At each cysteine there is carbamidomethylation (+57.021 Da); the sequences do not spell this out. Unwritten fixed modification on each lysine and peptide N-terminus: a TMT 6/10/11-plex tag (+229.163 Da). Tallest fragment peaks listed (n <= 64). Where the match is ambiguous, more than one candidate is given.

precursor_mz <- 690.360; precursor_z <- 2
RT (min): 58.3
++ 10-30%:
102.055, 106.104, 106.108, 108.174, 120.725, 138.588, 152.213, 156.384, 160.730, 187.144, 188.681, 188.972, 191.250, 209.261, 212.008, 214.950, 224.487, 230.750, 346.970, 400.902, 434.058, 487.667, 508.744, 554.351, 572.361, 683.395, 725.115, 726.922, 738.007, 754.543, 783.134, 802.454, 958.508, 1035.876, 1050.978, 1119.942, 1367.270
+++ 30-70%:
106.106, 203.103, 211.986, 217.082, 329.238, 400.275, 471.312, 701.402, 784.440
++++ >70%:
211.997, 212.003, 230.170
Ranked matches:
1) VAATETITEDT (99%)
Mods: only the fixed ones; Formula: C55[13C]4H99N12[15N]O24; Explained intensity: 33%; Bond coverage: 6 of 10; Protein match: DNA-binding protein Ets97D (Ets97D, Q04688); Location: 454-464; Neutral mass: 1378.705 Da
Fragment matches: b1 = 329.238, b2 = 400.275, b3 = 471.312, b4 = 572.361, b5 = 701.402, b6 = 802.454, y1-H2O = 102.055, y2-H2O = 217.082, b4-H2O = 554.351, b5-H2O = 683.395, b6-H2O = 784.440, tag ion = 230.170

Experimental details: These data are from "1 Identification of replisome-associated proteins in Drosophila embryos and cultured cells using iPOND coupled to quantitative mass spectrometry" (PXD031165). organism=Drosophila melanogaster. Experimental condition: material: whole embryos; time: 3-5 h after egg laying (post-MZT); extract: iPOND streptavidin pull-down of EdU-labelled nascent chromatin; multiplexed conditions: EdU pulse and thymidine chase replicates. Peptides were produced with trypsin as the protease. The spectra were recorded with HCD fragmentation.